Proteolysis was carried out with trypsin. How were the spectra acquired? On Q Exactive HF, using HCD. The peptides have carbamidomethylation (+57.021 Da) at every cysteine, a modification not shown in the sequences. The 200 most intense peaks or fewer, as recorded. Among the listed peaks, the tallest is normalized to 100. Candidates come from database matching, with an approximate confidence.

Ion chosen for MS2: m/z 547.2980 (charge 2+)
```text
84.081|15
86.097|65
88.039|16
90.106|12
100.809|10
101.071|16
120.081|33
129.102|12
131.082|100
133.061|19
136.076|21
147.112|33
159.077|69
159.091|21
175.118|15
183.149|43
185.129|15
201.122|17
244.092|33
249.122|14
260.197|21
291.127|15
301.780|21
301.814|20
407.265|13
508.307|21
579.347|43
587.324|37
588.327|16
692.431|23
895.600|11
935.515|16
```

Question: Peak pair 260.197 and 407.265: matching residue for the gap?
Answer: The gap is 147.068, which matches phenylalanine (F), residue mass 147.068.

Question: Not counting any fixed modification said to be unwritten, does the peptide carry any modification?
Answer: No, none to report.

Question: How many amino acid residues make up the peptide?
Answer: The peptide has 10 residues.

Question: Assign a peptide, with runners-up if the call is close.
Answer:
* SADQLATFLK	confident

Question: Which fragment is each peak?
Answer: 131.082 = a2 | 159.077 = b2 | 86.097 = immonium L/I | 579.347 = y5 | 147.112 = y1 | 120.081 = immonium F | 244.092 = internal-DQ | 692.431 = y6 | 508.307 = y4 | 260.197 = y2 | 935.515 = y8 | 101.071 = immonium Q | 88.039 = immonium D | 84.081 = immonium K-NH3 | 185.129 = internal-LA | 249.122 = internal-TF | 407.265 = y3 | 129.102 = y1-H2O

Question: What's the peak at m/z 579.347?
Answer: Peak m/z 579.347 -> y5: the last 5 residues (ATFLK), charge 1+.

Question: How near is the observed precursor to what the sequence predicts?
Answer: By calculation the m/z is 547.2980, which means an error of -0.1 ppm.